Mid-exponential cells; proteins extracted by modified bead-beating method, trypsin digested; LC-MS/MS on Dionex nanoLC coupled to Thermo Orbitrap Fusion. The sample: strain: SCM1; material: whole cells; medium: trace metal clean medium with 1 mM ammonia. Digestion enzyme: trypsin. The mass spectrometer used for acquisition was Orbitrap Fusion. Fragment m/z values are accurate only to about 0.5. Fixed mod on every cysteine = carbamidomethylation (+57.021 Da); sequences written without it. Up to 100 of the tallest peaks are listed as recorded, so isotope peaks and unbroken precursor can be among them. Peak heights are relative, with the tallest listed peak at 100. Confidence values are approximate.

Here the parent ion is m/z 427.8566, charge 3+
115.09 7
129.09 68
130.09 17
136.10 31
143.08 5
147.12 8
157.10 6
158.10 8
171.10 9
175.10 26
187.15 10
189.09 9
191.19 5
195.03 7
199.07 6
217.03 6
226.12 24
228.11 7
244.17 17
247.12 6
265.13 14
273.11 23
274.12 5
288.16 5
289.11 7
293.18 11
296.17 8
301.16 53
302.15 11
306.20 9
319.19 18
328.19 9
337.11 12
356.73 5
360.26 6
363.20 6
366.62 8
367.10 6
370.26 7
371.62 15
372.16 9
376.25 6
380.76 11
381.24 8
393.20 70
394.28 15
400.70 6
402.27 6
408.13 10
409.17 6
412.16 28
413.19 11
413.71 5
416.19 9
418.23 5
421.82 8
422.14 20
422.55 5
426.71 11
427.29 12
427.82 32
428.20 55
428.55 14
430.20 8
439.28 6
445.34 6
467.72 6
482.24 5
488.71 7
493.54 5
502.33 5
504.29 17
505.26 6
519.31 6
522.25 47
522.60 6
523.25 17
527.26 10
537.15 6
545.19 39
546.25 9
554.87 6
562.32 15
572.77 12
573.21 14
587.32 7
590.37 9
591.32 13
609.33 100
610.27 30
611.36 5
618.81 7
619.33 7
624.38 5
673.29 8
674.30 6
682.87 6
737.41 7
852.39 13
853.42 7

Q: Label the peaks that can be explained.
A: 175.10 = y1 +R; 306.20 = y2 +M; 393.20 = y3 +S; 522.25 = y4 +E; 609.33 = y5 +S; 737.41 = y6 +K; 852.39 = y7 +D; 572.77 = y9^2+ +YE; 301.16 = b2 +HY; 430.20 = b3 +E; 545.19 = b4 +D; 673.29 = b5 +K; 337.11 = b5^2+; 380.76 = b6^2+ +S; 445.34 = b7^2+ +E; 488.71 = b8^2+ +S; 157.10 = y1-H2O; 158.10 = y1-NH3; 288.16 = y2-H2O; 289.11 = y2-NH3; 412.16 = b3-H2O; 402.27 = a3; 273.11 = a2 or b4^2+; 328.19 = b5-H2O^2+ or y8^3+; 422.14 = prec-H2O^3+; 136.10 = imm Y; 394.28 = y3 M+1; 546.25 = b4 M+1; 610.27 = y5 M+1; 853.42 = y7 M+1

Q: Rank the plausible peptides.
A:
1) HYEDKSESMR, probability 0.99

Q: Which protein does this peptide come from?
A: Uncharacterized protein (Nmar_0612, A9A379), residues 196 to 205.

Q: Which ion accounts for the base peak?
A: The annotation at m/z 609.33 is y5, which stands for the last 5 residues (SESMR), charge 1+.

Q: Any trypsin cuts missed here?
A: 1; cleavage was missed after K5.